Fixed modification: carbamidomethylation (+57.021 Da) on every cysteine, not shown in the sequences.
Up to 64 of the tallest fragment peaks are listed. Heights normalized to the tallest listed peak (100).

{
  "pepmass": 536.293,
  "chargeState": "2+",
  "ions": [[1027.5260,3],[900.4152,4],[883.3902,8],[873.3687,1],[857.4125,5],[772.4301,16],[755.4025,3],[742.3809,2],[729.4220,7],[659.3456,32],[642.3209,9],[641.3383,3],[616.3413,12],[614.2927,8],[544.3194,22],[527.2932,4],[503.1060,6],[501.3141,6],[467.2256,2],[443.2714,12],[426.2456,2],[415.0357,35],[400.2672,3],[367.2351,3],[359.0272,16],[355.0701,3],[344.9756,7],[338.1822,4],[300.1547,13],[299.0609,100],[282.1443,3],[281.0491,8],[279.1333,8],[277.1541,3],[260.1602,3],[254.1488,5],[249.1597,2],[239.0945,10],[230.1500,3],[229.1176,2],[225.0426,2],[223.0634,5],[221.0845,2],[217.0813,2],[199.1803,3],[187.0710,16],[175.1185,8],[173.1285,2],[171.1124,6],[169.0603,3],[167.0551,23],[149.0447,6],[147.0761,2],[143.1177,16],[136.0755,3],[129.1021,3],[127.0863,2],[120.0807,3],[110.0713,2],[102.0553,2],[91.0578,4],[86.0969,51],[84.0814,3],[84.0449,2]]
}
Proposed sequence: EGLLDTPK(+43.01)R - fairly high, 90%
Modified residues: carbamylation on K8; Monoisotopic mass: 1070.5720 Da; Share of listed intensity explained: 34%; Bond coverage: 6 of 8; Measured neutral mass: 1070.571 Da
Fragment matches:
86.0969 → L/I immonium
659.3456 → y5
544.3194 → y4
187.0710 → b2
772.4301 → y6
300.1547 → b3
443.2714 → y3
642.3209 → y5-NH3
175.1185 → y1
755.4025 → y6-NH3
169.0603 → b2-H2O
641.3383 → y5-H2O
282.1443 → b3-H2O
426.2456 → y3-NH3
102.0553 → a1
84.0449 → E-H2O immonium

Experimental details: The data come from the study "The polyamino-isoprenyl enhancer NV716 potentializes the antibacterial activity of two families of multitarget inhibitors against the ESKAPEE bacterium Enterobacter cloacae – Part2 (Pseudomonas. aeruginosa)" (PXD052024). Sample species: Pseudomonas aeruginosa BWHPSA046. Conditions of this sample: strain: PAO1; material: total cell lysate; extract: streptavidin enrichment of desthiobiotin-clicked proteins. Protease: trypsin. The mass spectrometer used for acquisition was Q Exactive Plus. These are deconvoluted peaks, so an ion of higher charge, the precursor included, can appear at its 1+ m/z.